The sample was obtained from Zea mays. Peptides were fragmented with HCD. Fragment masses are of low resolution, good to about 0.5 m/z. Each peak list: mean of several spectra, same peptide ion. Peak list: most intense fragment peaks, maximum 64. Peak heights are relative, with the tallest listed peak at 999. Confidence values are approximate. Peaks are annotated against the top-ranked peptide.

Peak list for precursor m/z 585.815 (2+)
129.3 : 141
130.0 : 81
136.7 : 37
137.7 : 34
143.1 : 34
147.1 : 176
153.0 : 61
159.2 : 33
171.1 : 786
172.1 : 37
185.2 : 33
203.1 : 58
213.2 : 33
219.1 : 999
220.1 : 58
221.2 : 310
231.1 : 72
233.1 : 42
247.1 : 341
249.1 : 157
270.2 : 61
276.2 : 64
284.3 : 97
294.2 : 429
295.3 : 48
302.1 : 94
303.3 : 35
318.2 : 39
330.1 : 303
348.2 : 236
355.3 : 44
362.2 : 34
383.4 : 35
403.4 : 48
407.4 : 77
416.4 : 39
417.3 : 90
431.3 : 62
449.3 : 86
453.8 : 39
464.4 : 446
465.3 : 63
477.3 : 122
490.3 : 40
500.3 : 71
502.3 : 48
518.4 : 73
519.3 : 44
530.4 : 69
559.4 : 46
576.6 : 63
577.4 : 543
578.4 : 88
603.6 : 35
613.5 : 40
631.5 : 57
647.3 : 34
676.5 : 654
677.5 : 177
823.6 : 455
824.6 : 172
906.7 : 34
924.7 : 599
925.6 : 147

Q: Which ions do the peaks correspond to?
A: {"y1": 147.1, "a2": 219.1, "b2": 247.1, "y2-H2O": 276.2, "y2": 294.2, "b3-H2O": 330.1, "b3": 348.2, "y3": 407.4, "y4": 464.4, "y4 isotope": 465.3, "b4-H2O": 477.3, "y5-H2O": 559.4, "y5": 577.4, "y5 isotope": 578.4, "y6": 676.5, "y6 isotope": 677.5, "y7": 823.6, "y7 isotope": 824.6, "y8": 924.7, "y8 isotope": 925.6}

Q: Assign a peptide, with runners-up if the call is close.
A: DMTFVIGLFK (confident, 99%)

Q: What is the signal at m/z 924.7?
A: m/z 924.7 is assigned as y8, that is, the last 8 residues (TFVIGLFK), charge 1+.

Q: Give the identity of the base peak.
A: The ion a2 accounts for m/z 219.1: the first 2 residues (DM), charge 1+, minus CO.